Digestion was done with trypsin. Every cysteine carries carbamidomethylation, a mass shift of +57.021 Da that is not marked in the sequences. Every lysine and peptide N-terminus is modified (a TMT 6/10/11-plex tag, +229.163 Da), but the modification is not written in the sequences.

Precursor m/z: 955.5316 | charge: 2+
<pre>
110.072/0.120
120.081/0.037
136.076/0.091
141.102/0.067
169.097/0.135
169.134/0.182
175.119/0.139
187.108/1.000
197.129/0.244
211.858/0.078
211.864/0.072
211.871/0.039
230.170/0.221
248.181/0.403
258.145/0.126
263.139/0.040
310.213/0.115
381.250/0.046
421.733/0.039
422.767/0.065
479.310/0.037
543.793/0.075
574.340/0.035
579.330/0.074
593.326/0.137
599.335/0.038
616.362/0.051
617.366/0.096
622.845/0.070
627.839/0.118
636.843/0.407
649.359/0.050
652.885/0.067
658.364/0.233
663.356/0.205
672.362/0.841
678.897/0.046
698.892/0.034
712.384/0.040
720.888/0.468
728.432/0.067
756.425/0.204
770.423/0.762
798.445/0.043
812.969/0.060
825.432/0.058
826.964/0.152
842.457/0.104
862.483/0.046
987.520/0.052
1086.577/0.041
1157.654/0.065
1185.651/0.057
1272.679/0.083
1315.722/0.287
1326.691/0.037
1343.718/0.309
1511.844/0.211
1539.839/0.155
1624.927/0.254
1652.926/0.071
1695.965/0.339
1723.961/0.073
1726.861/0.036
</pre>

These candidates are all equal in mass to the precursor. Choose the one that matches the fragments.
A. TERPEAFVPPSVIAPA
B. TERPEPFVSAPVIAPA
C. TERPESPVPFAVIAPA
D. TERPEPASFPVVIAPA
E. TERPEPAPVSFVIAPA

B fits best. Compare the matched b and y ions: 11 for A, 18 for B, 11 for C, 11 for D and 12 for E.

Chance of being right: 99%
Ions assigned: 187.108: y2+ | 258.145: y3+ | 616.362: b3+ | 842.457: b5+ | 1086.577: b7+ | 1185.651: b8+ | 593.326: b8++ | 1272.679: b9+ | 636.843: b9++ | 1343.718: b10+ | 672.362: b10++ | 720.888: b11++ | 1539.839: b12+ | 770.423: b12++ | 1652.926: b13+ | 826.964: b13++ | 1723.961: b14+ | 862.483: b14++ | 169.097: y2-H2O+ | 599.335: b3-NH3+ | 825.432: b5-NH3+ | 627.839: b9-H2O++ | 1326.691: b10-NH3+ | 663.356: b10-H2O++ | 1157.654: a8+ | 1315.722: a10+ | 1511.844: a12+ | 1624.927: a13+ | 1695.965: a14+ | 169.134: internal PV-CO | 197.129: internal PV | 310.213: internal PVI | 381.250: internal APVI | 120.081: immonium F | 230.170: tag ion